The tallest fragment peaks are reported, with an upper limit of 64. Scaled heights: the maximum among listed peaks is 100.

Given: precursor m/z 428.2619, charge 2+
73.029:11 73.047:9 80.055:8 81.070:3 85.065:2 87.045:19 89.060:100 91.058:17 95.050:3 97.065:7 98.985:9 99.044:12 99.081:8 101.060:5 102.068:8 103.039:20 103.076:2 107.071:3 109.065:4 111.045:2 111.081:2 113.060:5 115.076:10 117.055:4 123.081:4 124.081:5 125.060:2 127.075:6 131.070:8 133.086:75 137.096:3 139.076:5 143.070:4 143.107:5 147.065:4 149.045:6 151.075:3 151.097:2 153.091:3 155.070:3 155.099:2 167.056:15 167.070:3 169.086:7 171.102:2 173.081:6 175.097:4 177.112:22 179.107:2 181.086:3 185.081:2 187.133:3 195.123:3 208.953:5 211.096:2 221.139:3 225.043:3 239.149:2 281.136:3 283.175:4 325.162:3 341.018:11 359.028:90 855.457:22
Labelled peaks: no ion series assigned
Best match: unassigned
Neutral mass: 854.509 Da

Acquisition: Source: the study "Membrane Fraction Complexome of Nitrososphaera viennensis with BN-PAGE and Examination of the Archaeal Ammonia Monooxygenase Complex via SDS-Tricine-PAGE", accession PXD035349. The origin of the sample is Nitrososphaera viennensis EN76. The sample: strain: EN76; material: membrane fraction; medium: freshwater medium with ammonium chloride and pyruvate; setting: continuous bioreactor culture; extract: n-dodecyl-beta-D-maltoside solubilised membrane proteins, gel bands. Cleavage enzyme: trypsin. Mass spectrometer used: Q Exactive HF. These are deconvoluted peaks, so an ion of higher charge, the precursor included, can appear at its 1+ m/z.